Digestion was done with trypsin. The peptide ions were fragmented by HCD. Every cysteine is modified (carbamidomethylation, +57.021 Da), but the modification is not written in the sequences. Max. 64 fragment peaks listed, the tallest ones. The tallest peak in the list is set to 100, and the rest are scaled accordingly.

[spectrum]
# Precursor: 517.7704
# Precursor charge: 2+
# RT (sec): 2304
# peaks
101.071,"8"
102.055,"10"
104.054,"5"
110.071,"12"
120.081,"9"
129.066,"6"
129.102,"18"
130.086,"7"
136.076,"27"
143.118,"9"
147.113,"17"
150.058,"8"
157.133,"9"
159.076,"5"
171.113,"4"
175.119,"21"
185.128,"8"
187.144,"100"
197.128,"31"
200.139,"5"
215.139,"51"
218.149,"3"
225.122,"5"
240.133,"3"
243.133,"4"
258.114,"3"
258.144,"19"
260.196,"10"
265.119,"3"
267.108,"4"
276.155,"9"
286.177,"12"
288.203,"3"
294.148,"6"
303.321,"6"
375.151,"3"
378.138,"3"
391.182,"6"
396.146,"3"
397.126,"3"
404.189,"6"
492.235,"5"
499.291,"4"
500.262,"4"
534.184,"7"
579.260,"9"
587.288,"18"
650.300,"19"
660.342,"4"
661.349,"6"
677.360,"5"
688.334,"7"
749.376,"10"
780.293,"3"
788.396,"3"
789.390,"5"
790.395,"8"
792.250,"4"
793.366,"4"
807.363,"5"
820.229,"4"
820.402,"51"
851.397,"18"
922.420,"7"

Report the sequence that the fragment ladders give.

From precursor m/z 517.7704 and charge 2+, the neutral mass comes to 1033.526 Da.

y series | from C-terminus | start H2O + H+ (19.018):
y1 147.113: +128.095 = K
y2 276.155: +129.042 = E
y3 391.182: +115.027 = D
y4 492.235: +101.053 = T
y5 579.260: +87.025 = S
y6 650.300: +71.040 = A
y7 749.376: +99.076 = V
y8 820.402: +71.026 = A
Mass difference, last y ion to MH+: 214.13 = tentatively L/I + T, order unknown

From the N-terminus, the b series, with one proton (1.007) as its origin:
b2 215.139: +214.132 = tentatively L/I + T, order unknown
b3 286.177: +71.038 = A

What the steps support is [gap 214.132]AVASTDEK; they leave the rest open.

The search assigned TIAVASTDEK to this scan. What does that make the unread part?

The gap of 214.132 is TI, calculated 214.132.
Total: 1033.529 Da calculated, 1033.526 Da from the precursor.

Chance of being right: 0.99
Fragment assignments: immonium E at 102.055 | y1-18 at 129.102 | y1-17 at 130.086 | internal-AV-28 at 143.118 | y1 at 147.113 | internal-IA-28 at 157.133 | internal-AS at 159.076 | internal-AV at 171.113 | internal-IA at 185.128 | a2 at 187.144 | b2-18 at 197.128 | b2 at 215.139 | y2-18 at 258.144 | y2 at 276.155 | b3 at 286.177 | internal-ASTD at 375.151 | y3 at 391.182 | y4 at 492.235 | y5 at 579.260 | y6 at 650.300 | y7 at 749.376 | y8 at 820.402